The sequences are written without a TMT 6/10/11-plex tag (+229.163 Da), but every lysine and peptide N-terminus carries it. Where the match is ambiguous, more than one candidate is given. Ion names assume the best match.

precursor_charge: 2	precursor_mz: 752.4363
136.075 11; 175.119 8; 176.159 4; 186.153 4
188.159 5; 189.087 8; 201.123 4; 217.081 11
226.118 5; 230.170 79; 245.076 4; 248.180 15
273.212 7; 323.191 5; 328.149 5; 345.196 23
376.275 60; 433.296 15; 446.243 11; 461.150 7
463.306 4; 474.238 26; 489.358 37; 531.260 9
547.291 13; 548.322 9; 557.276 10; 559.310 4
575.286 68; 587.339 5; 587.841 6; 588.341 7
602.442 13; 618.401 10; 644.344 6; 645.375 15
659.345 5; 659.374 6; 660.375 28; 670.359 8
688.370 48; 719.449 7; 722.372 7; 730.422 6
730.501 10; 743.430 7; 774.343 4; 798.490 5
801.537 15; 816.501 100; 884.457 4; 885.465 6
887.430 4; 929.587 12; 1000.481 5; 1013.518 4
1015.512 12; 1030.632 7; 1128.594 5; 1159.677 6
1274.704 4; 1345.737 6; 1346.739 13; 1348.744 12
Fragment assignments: 230.170 (whole tag); 328.149 (int. PTE); 345.196 (b1); 376.275 (y1); 446.243 (a2); 474.238 (b2); 489.358 (y2); 547.291 (a3); 557.276 (b3-H2O); 575.286 (b3); 618.401 (y3); 660.375 (a4); 670.359 (b4-H2O); 688.370 (b4); 719.449 (y4); 743.430 (precursor-H2O++); 798.490 (y5-H2O); 816.501 (y5); 929.587 (y6); 1015.512 (b7); 1030.632 (y7); 1128.594 (b8); 1159.677 (y8)
Match: DETIPTELK (0.99)
Mods: only the fixed ones
Calculated monoisotopic mass: 1502.8598 Da
Precursor error: -1.1 ppm
Bond coverage: 8 of 8
Precursor neutral mass: 1502.858 Da
Order taken from the database: none

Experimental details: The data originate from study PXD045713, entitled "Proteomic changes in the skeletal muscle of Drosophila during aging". The material is from Drosophila melanogaster. Sample conditions: run type: fraction series; strain: w1118; material: thorax (skeletal muscle), male; mixed conditions: age 1 week and 8 weeks; fraction: 2. Proteins were subjected to digestion with trypsin. For these measurements the instrument was Orbitrap Fusion and fragmentation was done by HCD.